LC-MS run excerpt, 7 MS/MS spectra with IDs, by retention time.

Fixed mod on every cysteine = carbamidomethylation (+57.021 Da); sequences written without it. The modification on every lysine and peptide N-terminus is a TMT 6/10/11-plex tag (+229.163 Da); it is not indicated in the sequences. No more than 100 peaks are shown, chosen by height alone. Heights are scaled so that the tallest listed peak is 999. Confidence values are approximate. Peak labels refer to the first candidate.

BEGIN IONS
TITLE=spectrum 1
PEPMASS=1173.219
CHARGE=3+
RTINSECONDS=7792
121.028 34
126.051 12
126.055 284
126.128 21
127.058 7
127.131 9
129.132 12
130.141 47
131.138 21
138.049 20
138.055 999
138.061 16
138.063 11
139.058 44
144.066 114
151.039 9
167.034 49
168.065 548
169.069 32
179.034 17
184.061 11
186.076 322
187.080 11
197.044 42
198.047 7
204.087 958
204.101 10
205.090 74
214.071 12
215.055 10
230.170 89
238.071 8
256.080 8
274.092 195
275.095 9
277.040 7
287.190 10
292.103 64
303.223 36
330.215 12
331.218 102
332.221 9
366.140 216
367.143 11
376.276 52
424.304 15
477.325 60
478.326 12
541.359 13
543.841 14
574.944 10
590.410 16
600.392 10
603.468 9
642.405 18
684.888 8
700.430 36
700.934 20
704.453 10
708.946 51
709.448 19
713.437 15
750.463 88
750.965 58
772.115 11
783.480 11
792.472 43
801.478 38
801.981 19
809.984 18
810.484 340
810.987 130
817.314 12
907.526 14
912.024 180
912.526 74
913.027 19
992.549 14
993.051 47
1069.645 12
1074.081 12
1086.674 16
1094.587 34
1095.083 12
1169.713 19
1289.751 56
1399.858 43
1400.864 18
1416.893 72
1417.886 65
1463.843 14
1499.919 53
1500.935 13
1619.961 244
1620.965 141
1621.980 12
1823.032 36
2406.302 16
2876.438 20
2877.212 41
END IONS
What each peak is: y1 at 376.276, y2 at 477.325, y3 at 590.410, y4 at 704.453, y8 at 1086.674, y8²⁺ at 543.841, b1 at 331.218, b3 at 541.359, b4 at 642.405, b5 at 713.437, y8-NH3 at 1069.645, a1 at 303.223, HexNAc fragment at 138.055, HexNAc fragment at 144.066, HexNAc-2H2O at 168.065, HexNAc-H2O at 186.076, HexNAc at 204.087, NeuAc-H2O at 274.092, NeuAc at 292.103, HexHexNAc at 366.140, Y0²⁺ at 708.946, Y1²⁺ at 810.484, Y2²⁺ at 912.024, Y3²⁺ at 993.051, Y4²⁺ at 1074.081, Y0 at 1416.893, Y1 at 1619.961, Y2 at 1823.032, intact tag at 230.170, reporter at 126.128, reporter at 127.131, reporter at 129.132, reporter at 130.141, reporter at 131.138, HexNAc fragment 13C at 139.058, HexNAc-2H2O 13C at 169.069, HexNAc-H2O 13C at 187.080, HexNAc 13C at 205.090, NeuAc-H2O 13C at 275.095, b1 13C at 332.221, HexHexNAc 13C at 367.143, y2 13C at 478.326, Y0²⁺ 13C at 709.448, Y1²⁺ 13C at 810.987, Y2²⁺ 13C at 912.526, Y2²⁺ 13C2 at 913.027, Y0 13C at 1417.886, Y1 13C at 1620.965, Y1 13C2 at 1621.980
Likeliest peptide: TPLTANITK with an N-glycan of about 2101 Da, composition not settled, probable
Observed mass: 3516.635 Da

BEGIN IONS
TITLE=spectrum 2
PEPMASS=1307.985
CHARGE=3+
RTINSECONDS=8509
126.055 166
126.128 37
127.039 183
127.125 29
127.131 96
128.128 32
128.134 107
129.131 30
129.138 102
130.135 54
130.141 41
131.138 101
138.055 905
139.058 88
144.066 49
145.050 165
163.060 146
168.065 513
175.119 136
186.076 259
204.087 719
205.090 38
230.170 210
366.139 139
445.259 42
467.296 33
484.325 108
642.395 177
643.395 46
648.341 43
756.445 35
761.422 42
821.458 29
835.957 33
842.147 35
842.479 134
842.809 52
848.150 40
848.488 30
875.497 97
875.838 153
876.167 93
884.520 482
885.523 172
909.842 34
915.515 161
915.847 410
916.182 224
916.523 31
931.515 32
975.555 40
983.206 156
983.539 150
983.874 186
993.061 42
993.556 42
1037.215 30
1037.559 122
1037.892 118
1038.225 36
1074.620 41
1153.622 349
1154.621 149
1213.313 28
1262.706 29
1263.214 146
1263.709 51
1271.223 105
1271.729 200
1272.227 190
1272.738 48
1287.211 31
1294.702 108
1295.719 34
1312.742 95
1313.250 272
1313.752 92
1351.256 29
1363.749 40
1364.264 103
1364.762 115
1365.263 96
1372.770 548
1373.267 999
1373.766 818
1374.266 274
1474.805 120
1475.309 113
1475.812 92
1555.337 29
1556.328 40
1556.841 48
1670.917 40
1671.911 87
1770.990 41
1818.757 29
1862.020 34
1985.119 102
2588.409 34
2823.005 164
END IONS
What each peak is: y1 at 175.119, y4 at 484.325, y6 at 642.395, y8 at 884.520, y11 at 1153.622, y13 at 1670.917, y13²⁺ at 835.957, b2 at 445.259, b12 at 1770.990, y4-NH3 at 467.296, HexNAc fragment at 138.055, HexNAc fragment at 144.066, HexNAc-2H2O at 168.065, HexNAc-H2O at 186.076, HexNAc at 204.087, HexHexNAc at 366.139, Y1³⁺ at 915.515, Y2³⁺ at 983.206, Y3³⁺ at 1037.215, Y0²⁺ at 1271.223, Y1²⁺ at 1372.770, Y3²⁺ at 1555.337, intact tag at 230.170, reporter at 126.128, reporter at 127.125, reporter at 127.131, reporter at 128.128, reporter at 128.134, reporter at 129.131, reporter at 129.138, reporter at 130.135, reporter at 130.141, reporter at 131.138, HexNAc fragment 13C at 139.058, HexNAc 13C at 205.090, y6 13C at 643.395, y8 13C at 885.523, Y1³⁺ 13C at 915.847, Y1³⁺ 13C2 at 916.182, Y1³⁺ 13C3 at 916.523, Y2³⁺ 13C at 983.539, Y2³⁺ 13C2 at 983.874, Y3³⁺ 13C at 1037.559, Y3³⁺ 13C2 at 1037.892, Y3³⁺ 13C3 at 1038.225, y11 13C at 1154.621, Y0²⁺ 13C at 1271.729, Y0²⁺ 13C2 at 1272.227, Y0²⁺ 13C3 at 1272.738, Y1²⁺ 13C at 1373.267, Y1²⁺ 13C2 at 1373.766, Y1²⁺ 13C3 at 1374.266, y13 13C at 1671.911
Likeliest peptide: TN(HexNAc2Hex6)ITLVCKPGDLESAPVLR picked at isotope +2, probable
Bond coverage: 8 of 18; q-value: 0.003; Observed mass: 3920.933 Da (M+2 peak)

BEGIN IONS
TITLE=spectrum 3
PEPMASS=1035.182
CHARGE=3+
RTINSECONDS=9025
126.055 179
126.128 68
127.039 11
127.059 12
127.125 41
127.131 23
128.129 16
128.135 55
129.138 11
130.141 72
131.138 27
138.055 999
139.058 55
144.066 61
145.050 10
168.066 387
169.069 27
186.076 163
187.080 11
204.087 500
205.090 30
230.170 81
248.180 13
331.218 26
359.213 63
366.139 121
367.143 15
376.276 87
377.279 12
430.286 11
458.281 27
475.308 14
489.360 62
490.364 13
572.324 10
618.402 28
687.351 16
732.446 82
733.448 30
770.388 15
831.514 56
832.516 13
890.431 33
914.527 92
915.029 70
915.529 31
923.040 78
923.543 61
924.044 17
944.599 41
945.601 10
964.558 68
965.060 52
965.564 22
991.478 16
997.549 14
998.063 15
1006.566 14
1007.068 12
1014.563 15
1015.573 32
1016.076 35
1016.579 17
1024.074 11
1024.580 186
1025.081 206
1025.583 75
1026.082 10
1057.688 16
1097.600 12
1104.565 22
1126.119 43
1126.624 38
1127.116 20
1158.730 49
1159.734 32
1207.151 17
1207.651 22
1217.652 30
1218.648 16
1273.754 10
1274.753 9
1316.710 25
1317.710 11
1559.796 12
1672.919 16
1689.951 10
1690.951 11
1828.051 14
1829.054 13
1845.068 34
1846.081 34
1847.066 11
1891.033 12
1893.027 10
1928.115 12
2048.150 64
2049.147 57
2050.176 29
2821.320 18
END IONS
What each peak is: y1 at 376.276, y2 at 489.360, y3 at 618.402, y4 at 732.446, y5 at 831.514, y6 at 944.599, y7 at 1057.688, y8 at 1158.730, y9 at 1273.754, b1 at 359.213, b2 at 458.281, b3 at 572.324, b4 at 687.351, b7 at 1014.563, b5-H2O at 770.388, b7-NH3 at 997.549, a1 at 331.218, a2 at 430.286, HexNAc fragment at 138.055, HexNAc fragment at 144.066, HexNAc-2H2O at 168.066, HexNAc-H2O at 186.076, HexNAc at 204.087, HexHexNAc at 366.139, Y0²⁺ at 923.040, Y1²⁺ at 1024.580, Y2²⁺ at 1126.119, Y3²⁺ at 1207.151, Y0 at 1845.068, Y1 at 2048.150, intact tag at 230.170, reporter at 126.128, reporter at 127.125, reporter at 127.131, reporter at 128.129, reporter at 128.135, reporter at 129.138, reporter at 130.141, reporter at 131.138, HexNAc fragment 13C at 139.058, HexNAc-2H2O 13C at 169.069, HexNAc-H2O 13C at 187.080, HexNAc 13C at 205.090, HexHexNAc 13C at 367.143, y1 13C at 377.279, y2 13C at 490.364, y4 13C at 733.448, y5 13C at 832.516, Y0²⁺ 13C at 923.543, Y0²⁺ 13C2 at 924.044, y6 13C at 945.601, Y1²⁺ 13C at 1025.081, Y1²⁺ 13C2 at 1025.583, Y1²⁺ 13C3 at 1026.082, Y2²⁺ 13C at 1126.624, Y2²⁺ 13C2 at 1127.116, y8 13C at 1159.734, Y3²⁺ 13C at 1207.651, y9 13C at 1274.753, Y0 13C at 1846.081, Y1 13C at 2049.147
Likeliest peptide: EVNDTLLVNELK with an N-glycan of about 1257 Da, composition not settled, taking the precursor as the M+1 isotope peak, probable
Observed mass: 3102.524 Da

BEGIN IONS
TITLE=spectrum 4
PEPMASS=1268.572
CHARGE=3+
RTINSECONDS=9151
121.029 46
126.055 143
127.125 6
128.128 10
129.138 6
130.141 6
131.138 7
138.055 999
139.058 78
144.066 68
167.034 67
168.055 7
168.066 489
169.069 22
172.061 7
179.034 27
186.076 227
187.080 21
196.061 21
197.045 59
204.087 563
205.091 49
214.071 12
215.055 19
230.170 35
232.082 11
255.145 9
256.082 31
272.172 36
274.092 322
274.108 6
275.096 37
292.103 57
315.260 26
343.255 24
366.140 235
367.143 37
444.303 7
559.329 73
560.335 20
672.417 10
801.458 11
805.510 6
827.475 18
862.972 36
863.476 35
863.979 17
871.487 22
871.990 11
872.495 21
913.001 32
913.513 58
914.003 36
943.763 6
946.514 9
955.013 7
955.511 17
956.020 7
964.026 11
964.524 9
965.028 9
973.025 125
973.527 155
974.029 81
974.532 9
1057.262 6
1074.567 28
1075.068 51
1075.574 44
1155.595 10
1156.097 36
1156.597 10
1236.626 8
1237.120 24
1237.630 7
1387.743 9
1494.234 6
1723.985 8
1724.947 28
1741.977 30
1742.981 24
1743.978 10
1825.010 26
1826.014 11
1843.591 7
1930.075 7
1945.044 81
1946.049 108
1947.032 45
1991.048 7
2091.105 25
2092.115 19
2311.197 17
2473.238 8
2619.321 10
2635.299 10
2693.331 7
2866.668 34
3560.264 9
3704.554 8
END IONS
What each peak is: y2 at 272.172, y8 at 827.475, b1 at 343.255, b3 at 559.329, b4 at 672.417, b5 at 801.458, a1 at 315.260, HexNAc fragment at 138.055, HexNAc fragment at 144.066, HexNAc-2H2O at 168.066, HexNAc-H2O at 186.076, HexNAc at 204.087, NeuAc-H2O at 274.092, NeuAc at 292.103, HexHexNAc at 366.140, Y0²⁺ at 871.487, Y1²⁺ at 973.025, Y2²⁺ at 1074.567, Y0 at 1741.977, Y1 at 1945.044, Y1+Fuc at 2091.105, intact tag at 230.170, reporter at 127.125, reporter at 128.128, reporter at 129.138, reporter at 130.141, reporter at 131.138, HexNAc fragment 13C at 139.058, HexNAc-2H2O 13C at 169.069, HexNAc-H2O 13C at 187.080, HexNAc 13C at 205.091, NeuAc-H2O 13C at 275.096, HexHexNAc 13C at 367.143, b3 13C at 560.335, Y0²⁺ 13C at 871.990, Y0²⁺ 13C2 at 872.495, Y1²⁺ 13C at 973.527, Y1²⁺ 13C2 at 974.029, Y1²⁺ 13C3 at 974.532, Y2²⁺ 13C at 1075.068, Y2²⁺ 13C2 at 1075.574, Y0 13C at 1742.981, Y0 13C2 at 1743.978, Y1 13C at 1946.049, Y1+Fuc 13C at 2092.115
Likeliest peptide: ITDIEN(HexNAc4Hex5Fuc1NeuAc1)GSLANIPR picked at isotope +2, probable
Bond coverage: 6 of 13; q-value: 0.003; Observed mass: 3802.694 Da (M+2 peak)

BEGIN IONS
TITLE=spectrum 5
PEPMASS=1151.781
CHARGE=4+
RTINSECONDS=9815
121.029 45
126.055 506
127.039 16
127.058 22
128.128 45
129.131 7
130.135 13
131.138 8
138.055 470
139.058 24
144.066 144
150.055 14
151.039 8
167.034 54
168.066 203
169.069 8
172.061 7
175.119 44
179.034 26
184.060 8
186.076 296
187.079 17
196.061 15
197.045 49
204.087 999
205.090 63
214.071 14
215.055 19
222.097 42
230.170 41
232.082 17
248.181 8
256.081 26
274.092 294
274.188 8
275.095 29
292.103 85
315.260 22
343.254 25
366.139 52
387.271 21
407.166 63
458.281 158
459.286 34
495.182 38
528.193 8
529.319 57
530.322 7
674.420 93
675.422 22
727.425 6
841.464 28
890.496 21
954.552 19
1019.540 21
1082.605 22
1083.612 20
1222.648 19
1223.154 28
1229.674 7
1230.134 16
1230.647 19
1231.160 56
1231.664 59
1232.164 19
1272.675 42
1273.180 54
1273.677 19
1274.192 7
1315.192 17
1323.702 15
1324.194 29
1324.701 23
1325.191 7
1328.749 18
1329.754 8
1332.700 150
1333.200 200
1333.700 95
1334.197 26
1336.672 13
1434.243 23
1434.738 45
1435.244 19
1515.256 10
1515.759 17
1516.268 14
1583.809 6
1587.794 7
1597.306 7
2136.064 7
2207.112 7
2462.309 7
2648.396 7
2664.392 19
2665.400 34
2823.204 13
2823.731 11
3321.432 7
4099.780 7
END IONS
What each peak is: y1 at 175.119, y3 at 387.271, y6 at 674.420, y8 at 890.496, y9 at 1019.540, b1 at 343.254, b2 at 458.281, b3 at 529.319, b6 at 841.464, b7 at 954.552, b8 at 1082.605, b10 at 1328.749, a1 at 315.260, HexNAc fragment at 138.055, HexNAc fragment at 144.066, HexNAc-2H2O at 168.066, HexNAc-H2O at 186.076, HexNAc at 204.087, HexHexNAc at 366.139, Y0²⁺ at 1231.160, Y1²⁺ at 1332.700, Y2²⁺ at 1434.243, Y1 at 2664.392, intact tag at 230.170, reporter at 128.128, reporter at 129.131, reporter at 130.135, reporter at 131.138, HexNAc fragment 13C at 139.058, HexNAc-2H2O 13C at 169.069, HexNAc-H2O 13C at 187.079, HexNAc 13C at 205.090, b2 13C at 459.286, b3 13C at 530.322, y6 13C at 675.422, b8 13C at 1083.612, Y0²⁺ 13C at 1231.664, Y0²⁺ 13C2 at 1232.164, b10 13C at 1329.754, Y1²⁺ 13C at 1333.200, Y1²⁺ 13C2 at 1333.700, Y1²⁺ 13C3 at 1334.197, Y2²⁺ 13C at 1434.738, Y2²⁺ 13C2 at 1435.244, Y1 13C at 2665.400
Likeliest peptide: LDAPTNLQFVNETDSTVLVR, glycosylated (about 2143 Da of glycan, composition uncertain), probable
Observed mass: 4603.095 Da

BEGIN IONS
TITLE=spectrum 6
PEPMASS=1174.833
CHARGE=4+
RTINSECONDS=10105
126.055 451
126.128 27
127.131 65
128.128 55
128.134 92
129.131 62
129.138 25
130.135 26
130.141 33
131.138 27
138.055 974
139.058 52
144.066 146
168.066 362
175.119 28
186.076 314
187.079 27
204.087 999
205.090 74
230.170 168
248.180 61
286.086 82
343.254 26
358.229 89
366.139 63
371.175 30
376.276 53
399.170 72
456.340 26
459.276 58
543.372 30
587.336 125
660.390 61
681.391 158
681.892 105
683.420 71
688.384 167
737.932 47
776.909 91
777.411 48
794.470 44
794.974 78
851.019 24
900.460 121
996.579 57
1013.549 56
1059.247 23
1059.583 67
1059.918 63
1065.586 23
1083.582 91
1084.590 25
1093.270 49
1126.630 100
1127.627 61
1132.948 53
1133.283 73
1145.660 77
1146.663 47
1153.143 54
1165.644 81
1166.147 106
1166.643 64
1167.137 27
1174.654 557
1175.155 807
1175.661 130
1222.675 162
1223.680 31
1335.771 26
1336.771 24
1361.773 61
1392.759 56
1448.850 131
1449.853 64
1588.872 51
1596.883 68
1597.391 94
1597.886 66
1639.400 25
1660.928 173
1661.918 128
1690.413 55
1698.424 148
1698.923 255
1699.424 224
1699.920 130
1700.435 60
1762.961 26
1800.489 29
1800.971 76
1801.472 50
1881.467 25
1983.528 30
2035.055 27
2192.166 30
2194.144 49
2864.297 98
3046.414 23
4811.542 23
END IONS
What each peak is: y1 at 175.119, b1 at 343.254, b3 at 543.372, b10 at 1361.773, b10²⁺ at 681.391, b11²⁺ at 737.932, b12²⁺ at 794.470, b13²⁺ at 851.019, HexNAc fragment at 138.055, HexNAc fragment at 144.066, HexNAc-2H2O at 168.066, HexNAc-H2O at 186.076, HexNAc at 204.087, HexHexNAc at 366.139, Y0²⁺ at 1596.883, Y1²⁺ at 1698.424, intact tag at 230.170, reporter at 126.128, reporter at 127.131, reporter at 128.128, reporter at 128.134, reporter at 129.131, reporter at 129.138, reporter at 130.135, reporter at 130.141, reporter at 131.138, HexNAc fragment 13C at 139.058, HexNAc-H2O 13C at 187.079, HexNAc 13C at 205.090, b10²⁺ 13C at 681.892, b12²⁺ 13C at 794.974, Y0²⁺ 13C at 1597.391, Y0²⁺ 13C2 at 1597.886, Y1²⁺ 13C at 1698.923, Y1²⁺ 13C2 at 1699.424, Y1²⁺ 13C3 at 1699.920
Likeliest peptide: LSLHRPALEDLLLGSEAN(HexNAc5Hex3)LTCTLTGLR picked at isotope +2, probable
Bond coverage: 7 of 26; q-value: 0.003; Observed mass: 4695.303 Da (M+2 peak)

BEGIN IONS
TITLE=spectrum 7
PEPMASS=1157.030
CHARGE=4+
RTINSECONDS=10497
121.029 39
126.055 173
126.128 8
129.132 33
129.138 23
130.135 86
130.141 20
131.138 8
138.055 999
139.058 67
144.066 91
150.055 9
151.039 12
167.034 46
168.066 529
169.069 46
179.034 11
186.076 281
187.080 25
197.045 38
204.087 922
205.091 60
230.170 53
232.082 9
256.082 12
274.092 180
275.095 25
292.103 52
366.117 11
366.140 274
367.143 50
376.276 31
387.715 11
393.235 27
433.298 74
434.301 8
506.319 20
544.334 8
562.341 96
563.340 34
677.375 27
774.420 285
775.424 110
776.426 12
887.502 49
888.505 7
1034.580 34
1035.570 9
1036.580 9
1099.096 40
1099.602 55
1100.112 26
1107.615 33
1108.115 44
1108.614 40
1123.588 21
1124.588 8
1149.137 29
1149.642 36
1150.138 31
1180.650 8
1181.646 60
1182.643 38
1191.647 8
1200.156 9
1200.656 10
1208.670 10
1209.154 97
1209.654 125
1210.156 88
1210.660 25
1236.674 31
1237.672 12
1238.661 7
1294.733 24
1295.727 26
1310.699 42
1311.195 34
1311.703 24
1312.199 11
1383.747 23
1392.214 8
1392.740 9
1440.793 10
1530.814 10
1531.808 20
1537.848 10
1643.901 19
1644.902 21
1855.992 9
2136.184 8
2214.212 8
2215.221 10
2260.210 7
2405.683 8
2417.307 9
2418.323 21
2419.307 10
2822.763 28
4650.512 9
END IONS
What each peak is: y1 at 376.276, y2 at 433.298, y3 at 562.341, y5 at 774.420, y5²⁺ at 387.715, y6 at 887.502, y7 at 1034.580, y8 at 1181.646, y9 at 1294.733, b1 at 393.235, b2 at 506.319, b4 at 677.375, b12 at 1537.848, y3-H2O at 544.334, b10-NH3 at 1310.699, HexNAc fragment at 138.055, HexNAc fragment at 144.066, HexNAc-2H2O at 168.066, HexNAc-H2O at 186.076, HexNAc at 204.087, NeuAc-H2O at 274.092, NeuAc at 292.103, HexHexNAc at 366.140, Y0²⁺ at 1107.615, Y1²⁺ at 1209.154, intact tag at 230.170, reporter at 126.128, reporter at 129.132, reporter at 129.138, reporter at 130.135, reporter at 130.141, reporter at 131.138, HexNAc fragment 13C at 139.058, HexNAc-2H2O 13C at 169.069, HexNAc-H2O 13C at 187.080, HexNAc 13C at 205.091, NeuAc-H2O 13C at 275.095, HexHexNAc 13C at 367.143, y2 13C at 434.301, y3 13C at 563.340, y5 13C at 775.424, y5 13C2 at 776.426, y6 13C at 888.505, Y0²⁺ 13C at 1108.115, Y0²⁺ 13C2 at 1108.614, y8 13C at 1182.643, Y1²⁺ 13C at 1209.654, Y1²⁺ 13C2 at 1210.156, Y1²⁺ 13C3 at 1210.660, y9 13C at 1295.727, b10-NH3 13C at 1311.703
Likeliest peptide: YLGNATAIFFLPDEGK carrying about 2409 Da of N-glycan of unsettled composition, taking the precursor as the M+2 isotope peak, probable
Observed mass: 4624.091 Da

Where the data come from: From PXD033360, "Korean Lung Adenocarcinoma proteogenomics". The sample under study is from Homo sapiens. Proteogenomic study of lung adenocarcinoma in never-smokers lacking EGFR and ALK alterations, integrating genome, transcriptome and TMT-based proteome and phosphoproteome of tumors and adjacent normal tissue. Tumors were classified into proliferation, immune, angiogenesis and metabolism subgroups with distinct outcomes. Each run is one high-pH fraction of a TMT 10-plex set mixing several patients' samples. Proteins were subjected to digestion with trypsin. Which instrument and fragmentation? Q Exactive and HCD.